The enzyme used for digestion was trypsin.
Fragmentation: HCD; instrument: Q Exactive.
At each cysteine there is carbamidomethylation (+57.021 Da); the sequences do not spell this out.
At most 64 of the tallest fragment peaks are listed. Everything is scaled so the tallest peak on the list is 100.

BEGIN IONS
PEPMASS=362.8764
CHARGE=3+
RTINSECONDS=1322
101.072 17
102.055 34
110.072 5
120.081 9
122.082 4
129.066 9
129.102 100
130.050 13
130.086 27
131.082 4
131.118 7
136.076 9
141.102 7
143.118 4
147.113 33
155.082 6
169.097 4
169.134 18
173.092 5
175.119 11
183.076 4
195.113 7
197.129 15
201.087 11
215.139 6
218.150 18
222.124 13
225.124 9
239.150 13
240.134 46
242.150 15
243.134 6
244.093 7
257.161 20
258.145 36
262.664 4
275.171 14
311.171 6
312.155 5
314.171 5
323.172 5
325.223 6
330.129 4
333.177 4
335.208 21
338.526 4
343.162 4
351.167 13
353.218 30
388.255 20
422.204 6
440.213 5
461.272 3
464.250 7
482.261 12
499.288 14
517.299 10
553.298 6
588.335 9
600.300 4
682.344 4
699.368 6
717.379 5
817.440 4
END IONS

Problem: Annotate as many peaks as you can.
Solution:
mz,ion
147.113,y1 +K
275.171,y2 +Q
388.255,y3 +L
517.299,y4 +E
588.335,y5 +A
717.379,y6 +E
257.161,b2 +QK
499.288,b4 +IE
699.368,b6 +AE
129.102,y1-H2O
130.086,y1-NH3
258.145,y2-NH3
239.150,b2-H2O
240.134,b2-NH3
120.081,b2-H2O++
353.218,b3-NH3
482.261,b4-NH3
553.298,b5-NH3
682.344,b6-NH3
101.072,a1
173.092,EA-CO internal
183.076,EA-H2O internal
201.087,EA internal
215.139,IE-CO internal
225.124,IE-H2O internal
242.150,LQ internal
243.134,IE internal
314.171,IEA internal
330.129,EAE internal
102.055,imm E

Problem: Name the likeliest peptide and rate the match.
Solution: QKIEAELQK [near certain, 99%]